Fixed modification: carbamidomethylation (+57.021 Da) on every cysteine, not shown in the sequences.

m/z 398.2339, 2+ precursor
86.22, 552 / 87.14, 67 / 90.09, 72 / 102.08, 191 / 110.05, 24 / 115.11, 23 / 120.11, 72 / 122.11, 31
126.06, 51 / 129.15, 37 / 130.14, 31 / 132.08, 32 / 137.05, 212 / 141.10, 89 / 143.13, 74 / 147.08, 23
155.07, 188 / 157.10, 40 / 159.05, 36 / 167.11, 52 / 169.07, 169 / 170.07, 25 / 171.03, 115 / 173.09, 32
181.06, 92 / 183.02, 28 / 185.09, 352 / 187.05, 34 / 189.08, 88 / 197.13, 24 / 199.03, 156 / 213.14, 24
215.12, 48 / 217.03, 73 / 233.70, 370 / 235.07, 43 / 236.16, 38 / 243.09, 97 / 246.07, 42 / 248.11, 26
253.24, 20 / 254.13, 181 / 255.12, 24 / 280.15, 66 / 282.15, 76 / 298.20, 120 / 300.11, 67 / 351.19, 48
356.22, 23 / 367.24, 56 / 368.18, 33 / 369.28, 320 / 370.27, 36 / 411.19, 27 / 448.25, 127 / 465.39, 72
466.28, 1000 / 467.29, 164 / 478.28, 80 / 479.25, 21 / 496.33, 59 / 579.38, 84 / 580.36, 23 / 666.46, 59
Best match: ESLPALR(+10) - near certain, 99%
Molecular formula: C28[13C]6H60N6[15N]4O11 | Precursor error: +0.8 ppm | Neutral mass: 794.453 Da
Fragment ions: y(1) (185.09), y(2) (298.20), y(3) (369.28), y(4) (466.28), y(4)^2 (233.70), y(5) (579.38), y(6) (666.46), b(2) (217.03), y(1)-H2O (167.11), y(2)-H2O (280.15), y(3)-H2O (351.19), y(4)-H2O (448.25), b(2)-H2O (199.03), a(1) (102.08), a(2) (189.08), immonium L/I (86.22), y(3) iso1 (370.27), y(4) iso1 (467.29), y(5) iso1 (580.36)

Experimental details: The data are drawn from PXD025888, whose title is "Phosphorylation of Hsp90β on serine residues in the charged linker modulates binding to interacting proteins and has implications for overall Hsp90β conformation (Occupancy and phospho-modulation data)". Organism(s): Homo sapiens. Measurements were performed with Orbitrap Fusion as the instrument. The fragment scans are low resolution (about ±0.5 m/z).